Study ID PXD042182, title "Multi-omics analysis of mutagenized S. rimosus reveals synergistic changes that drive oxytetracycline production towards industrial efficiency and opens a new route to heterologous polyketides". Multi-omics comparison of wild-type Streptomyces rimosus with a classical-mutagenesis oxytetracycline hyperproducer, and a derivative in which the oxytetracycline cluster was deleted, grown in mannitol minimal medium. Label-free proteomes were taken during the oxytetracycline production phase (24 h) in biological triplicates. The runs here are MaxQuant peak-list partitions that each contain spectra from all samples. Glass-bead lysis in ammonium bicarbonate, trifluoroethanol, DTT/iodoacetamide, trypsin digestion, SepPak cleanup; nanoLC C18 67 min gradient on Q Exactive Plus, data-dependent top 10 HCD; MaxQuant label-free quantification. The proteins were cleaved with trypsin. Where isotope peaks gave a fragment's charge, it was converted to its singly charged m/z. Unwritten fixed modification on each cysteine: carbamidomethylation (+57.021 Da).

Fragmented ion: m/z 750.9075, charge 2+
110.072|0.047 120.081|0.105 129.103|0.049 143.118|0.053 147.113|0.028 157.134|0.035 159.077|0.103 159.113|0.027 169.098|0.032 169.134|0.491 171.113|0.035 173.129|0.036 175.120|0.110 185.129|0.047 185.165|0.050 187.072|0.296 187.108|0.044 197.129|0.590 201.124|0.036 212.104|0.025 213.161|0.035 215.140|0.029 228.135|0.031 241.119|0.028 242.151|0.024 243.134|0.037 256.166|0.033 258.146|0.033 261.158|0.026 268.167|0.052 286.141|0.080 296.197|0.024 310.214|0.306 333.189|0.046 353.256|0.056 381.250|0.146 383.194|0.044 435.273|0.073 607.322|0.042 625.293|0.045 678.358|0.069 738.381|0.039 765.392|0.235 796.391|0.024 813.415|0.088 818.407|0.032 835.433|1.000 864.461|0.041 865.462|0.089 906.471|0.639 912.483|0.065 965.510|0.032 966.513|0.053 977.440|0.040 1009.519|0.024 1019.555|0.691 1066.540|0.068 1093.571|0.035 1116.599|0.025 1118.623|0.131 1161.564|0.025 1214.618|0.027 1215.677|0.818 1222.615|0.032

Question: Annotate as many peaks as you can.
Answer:
y1: 175.120
y3: 333.189
y5: 625.293
y6: 738.381
y7: 835.433
y8: 906.471
y9: 1019.555
y10: 1118.623
y11: 1215.677
b2: 187.072
b3: 286.141
b4: 383.194
y7-NH3: 818.407
a2: 159.077
a3: 258.146
internal-AV-CO: 143.118
internal-IA-CO: 157.134
internal-AP: 169.098
internal-VP-CO: 169.134
internal-AV: 171.113
internal-IA: 185.129
internal-VI-CO: 185.165
internal-VP: 197.129
internal-VI: 213.161
internal-AVP: 268.167
internal-VPV: 296.197
internal-PVI: 310.214
internal-PVIA: 381.250

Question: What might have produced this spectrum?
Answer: DAVPVIAPLYEASR (prob. 0.99)

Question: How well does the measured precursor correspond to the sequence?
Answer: The calculated m/z comes out at 750.9065, for an error of +1.4 ppm.

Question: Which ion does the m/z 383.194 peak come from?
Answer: Peak at m/z 383.194, assigned b4: the first 4 residues (DAVP), charge 1+.

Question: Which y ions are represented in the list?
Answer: y1, y3, y5, y6, y7, y8, y9, y10 and y11.